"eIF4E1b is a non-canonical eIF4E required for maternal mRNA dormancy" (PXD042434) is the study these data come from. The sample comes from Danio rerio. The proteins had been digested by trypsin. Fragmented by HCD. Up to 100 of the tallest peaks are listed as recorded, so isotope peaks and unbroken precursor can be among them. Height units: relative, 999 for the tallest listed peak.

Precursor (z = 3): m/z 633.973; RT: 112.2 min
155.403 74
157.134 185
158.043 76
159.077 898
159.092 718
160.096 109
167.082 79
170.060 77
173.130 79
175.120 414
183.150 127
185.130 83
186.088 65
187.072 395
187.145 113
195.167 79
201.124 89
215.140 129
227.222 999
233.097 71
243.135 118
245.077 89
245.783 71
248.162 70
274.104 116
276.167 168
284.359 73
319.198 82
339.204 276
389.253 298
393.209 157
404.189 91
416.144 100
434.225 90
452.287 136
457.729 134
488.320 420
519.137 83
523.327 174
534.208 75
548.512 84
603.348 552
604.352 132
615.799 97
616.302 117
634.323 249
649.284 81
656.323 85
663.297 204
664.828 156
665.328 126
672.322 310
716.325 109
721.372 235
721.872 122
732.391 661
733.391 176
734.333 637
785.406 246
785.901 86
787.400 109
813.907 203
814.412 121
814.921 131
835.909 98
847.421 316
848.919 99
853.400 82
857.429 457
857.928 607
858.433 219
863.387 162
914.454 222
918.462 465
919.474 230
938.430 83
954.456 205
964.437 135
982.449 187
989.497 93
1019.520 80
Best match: unknown
Measured neutral mass: 1898.897 Da